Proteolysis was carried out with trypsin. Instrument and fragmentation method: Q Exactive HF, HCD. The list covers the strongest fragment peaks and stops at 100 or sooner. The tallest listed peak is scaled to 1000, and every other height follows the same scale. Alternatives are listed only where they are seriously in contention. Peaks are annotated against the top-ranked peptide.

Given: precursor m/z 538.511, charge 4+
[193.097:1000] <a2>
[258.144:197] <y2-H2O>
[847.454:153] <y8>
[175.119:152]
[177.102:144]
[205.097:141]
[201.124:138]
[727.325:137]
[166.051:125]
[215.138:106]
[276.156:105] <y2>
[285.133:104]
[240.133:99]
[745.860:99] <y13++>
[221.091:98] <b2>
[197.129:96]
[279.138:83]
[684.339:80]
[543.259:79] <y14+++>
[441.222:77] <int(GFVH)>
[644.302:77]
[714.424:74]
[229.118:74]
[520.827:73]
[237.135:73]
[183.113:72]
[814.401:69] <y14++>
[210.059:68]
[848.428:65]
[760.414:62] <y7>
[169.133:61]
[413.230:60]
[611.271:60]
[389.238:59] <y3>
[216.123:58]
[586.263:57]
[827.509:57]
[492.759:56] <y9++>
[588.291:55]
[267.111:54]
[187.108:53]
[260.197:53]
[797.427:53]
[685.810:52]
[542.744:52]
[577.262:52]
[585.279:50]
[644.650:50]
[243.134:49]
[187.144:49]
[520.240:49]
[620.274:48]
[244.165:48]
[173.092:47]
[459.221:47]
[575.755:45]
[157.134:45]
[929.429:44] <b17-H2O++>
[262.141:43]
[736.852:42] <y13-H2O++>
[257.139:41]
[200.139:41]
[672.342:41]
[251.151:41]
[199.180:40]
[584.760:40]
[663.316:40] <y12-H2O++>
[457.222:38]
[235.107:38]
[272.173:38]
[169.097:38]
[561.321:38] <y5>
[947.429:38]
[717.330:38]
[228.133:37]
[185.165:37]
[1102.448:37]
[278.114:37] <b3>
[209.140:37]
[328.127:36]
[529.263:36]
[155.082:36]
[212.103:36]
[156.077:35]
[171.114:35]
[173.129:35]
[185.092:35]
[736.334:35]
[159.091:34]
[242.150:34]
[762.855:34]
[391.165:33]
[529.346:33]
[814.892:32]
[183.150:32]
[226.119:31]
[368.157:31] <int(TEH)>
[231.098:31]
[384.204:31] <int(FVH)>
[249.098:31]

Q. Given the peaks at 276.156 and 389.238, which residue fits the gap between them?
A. The distance between the peaks is 113.082, which fits the residue mass of leucine or isoleucine (L/I), 113.084.

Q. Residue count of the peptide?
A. 19 residues long.

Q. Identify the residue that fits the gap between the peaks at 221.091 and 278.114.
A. Taking the difference yields 57.023, in agreement with glycine (G), residue mass 57.021.

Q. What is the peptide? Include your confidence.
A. GYGFVHFETEHSAQTAIEK
Confidence in the match: confident
Alternative assignments: -

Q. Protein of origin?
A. Polyadenylate-binding protein (pab-2, Q19579, Caenorhabditis elegans), residues 186 to 204.

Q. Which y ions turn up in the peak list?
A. y2, y3, y5, y7, y8, y9, y13 and y14.

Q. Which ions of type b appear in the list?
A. b2 and b3.